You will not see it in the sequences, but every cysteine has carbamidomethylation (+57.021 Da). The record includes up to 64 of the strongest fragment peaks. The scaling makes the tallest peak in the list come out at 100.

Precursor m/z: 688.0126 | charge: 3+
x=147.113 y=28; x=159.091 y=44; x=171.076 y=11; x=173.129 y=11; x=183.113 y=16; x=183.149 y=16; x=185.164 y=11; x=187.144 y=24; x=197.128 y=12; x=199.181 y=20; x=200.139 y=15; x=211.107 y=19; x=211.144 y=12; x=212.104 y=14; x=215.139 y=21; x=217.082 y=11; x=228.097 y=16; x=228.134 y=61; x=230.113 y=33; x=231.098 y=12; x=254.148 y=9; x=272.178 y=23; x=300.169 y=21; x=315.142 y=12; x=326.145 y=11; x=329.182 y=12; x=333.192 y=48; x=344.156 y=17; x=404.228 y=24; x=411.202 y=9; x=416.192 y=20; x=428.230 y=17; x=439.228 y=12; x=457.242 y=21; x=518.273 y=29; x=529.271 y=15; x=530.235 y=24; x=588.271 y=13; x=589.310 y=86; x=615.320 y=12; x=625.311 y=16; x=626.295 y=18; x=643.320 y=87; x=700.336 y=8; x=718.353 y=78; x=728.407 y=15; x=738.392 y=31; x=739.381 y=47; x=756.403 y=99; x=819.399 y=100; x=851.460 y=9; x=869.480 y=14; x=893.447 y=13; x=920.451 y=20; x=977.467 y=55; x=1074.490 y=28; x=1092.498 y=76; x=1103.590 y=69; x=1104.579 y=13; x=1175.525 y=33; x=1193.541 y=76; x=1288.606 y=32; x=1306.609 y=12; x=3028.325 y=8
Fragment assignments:
| m/z | ion |
|---|---|
| 147.11 | y1 |
| 333.19 | y2 |
| 404.23 | y3 |
| 518.27 | y4 |
| 589.31 | y5 |
| 718.35 | y6 |
| 819.40 | y7 |
| 920.45 | y8 |
| 977.47 | y9 |
| 1092.50 | y10 |
| 1193.54 | y11 |
| 228.13 | b2 |
| 329.18 | b3 |
| 457.24 | b4 |
| 643.32 | b5 |
| 756.40 | b6 |
| 869.48 | b7 |
| 700.34 | y6-H2O |
| 1074.49 | y10-H2O |
| 1175.53 | y11-H2O |
| 588.27 | y11-H2O 2+ |
| 1288.61 | y12-H2O |
| 211.11 | b2-NH3 |
| 439.23 | b4-H2O |
| 625.31 | b5-H2O |
| 626.30 | b5-NH3 |
| 738.39 | b6-H2O |
| 739.38 | b6-NH3 |
| 200.14 | a2 |
| 728.41 | a6 |
| 187.14 | int LT-CO |
| 197.13 | int LT-H2O |
| 212.10 | int TQ-H2O |
| 215.14 | int LT |
| 217.08 | int TS(fo) |
| 230.11 | int TQ |
| 231.10 | int TE |
| 272.18 | int WL-CO |
| 300.17 | int WL |
| 326.15 | int NTQ-H2O |
| 344.16 | int NTQ |
| 416.19 | int TQW |
| 428.23 | int QWL |
| 530.24 | int NTQW |
| 159.09 | imm(W) |
Likeliest peptide: INTQWLLTS(fo)GTTEANAWK
Confidence: good
Runners-up: none
Formula: C92H140N24O30
Monoisotopic mass: 2061.0167 Da
Matched intensity: 84%
Species: Streptomyces avidinii
Neutral mass: 2061.016 Da
Order not shown by the fragments: I1-N2

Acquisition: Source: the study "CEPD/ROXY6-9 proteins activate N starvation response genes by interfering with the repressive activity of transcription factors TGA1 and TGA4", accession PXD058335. Derived from Arabidopsis thaliana. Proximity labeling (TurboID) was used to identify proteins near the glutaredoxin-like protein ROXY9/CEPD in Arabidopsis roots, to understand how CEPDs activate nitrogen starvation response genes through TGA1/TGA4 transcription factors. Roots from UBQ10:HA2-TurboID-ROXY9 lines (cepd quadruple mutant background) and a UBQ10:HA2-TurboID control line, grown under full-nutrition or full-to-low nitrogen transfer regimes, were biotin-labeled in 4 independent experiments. Sample details: strain: Col-0; material: root; treatment: biotin 150 µM, 1 h; extract: streptavidin pull-down of biotinylated proteins. Proteins were cut into peptides with trypsin. The data come from Q Exactive HF. The software merged each recognised isotope cluster into one peak at charge 1.